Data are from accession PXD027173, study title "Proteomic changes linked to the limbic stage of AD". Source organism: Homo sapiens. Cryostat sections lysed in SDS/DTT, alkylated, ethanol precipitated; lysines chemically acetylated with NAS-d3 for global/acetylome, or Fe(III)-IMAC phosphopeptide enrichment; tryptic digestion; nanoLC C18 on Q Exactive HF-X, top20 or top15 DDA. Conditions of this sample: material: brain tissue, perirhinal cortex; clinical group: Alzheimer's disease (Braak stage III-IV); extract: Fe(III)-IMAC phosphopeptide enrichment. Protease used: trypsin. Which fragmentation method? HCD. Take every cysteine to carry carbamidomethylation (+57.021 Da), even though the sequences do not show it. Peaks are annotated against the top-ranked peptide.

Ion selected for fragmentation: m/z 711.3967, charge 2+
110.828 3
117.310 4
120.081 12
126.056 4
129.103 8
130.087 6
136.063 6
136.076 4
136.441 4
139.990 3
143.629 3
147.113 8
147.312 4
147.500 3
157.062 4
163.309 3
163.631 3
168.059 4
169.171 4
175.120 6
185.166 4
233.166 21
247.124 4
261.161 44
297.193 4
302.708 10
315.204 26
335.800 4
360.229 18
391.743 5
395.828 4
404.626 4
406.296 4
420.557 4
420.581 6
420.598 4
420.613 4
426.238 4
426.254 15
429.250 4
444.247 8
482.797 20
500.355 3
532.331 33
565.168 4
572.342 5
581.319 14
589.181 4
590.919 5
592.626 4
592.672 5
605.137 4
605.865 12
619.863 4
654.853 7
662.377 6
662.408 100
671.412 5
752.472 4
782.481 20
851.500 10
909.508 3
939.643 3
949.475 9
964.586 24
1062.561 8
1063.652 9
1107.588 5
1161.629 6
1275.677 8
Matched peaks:
y1	147.11
y3	315.20
y4	444.25
y5	572.34
y7	782.48
y7++	391.74
y8	949.48
y9	1062.56
y10	1161.63
y10++	581.32
y11++	654.85
b2	261.16
b3	360.23
b9	1107.59
b11	1275.68
y1-H2O	129.10
y1-NH3	130.09
y3-H2O	297.19
y4-H2O	426.24
y8-H3PO4	851.50
y8-H3PO4++	426.25
y9-H3PO4	964.59
y9-H3PO4++	482.80
y10-H3PO4	1063.65
y10-H3PO4++	532.33
y11-H3PO4++	605.87
b7-H3PO4	752.47
a2	233.17
prec-H3PO4++	662.41
imm(F)	120.08
Candidate: LFVLS(ph)PIKEPAK (prob. 0.99)
Mods: phosphorylation on S5; Theoretical neutral mass: 1420.7731 Da; Mass error: +4.0 ppm; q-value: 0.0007; Protein: Synaptopodin (SYNPO, Q8N3V7); Protein's organism: Homo sapiens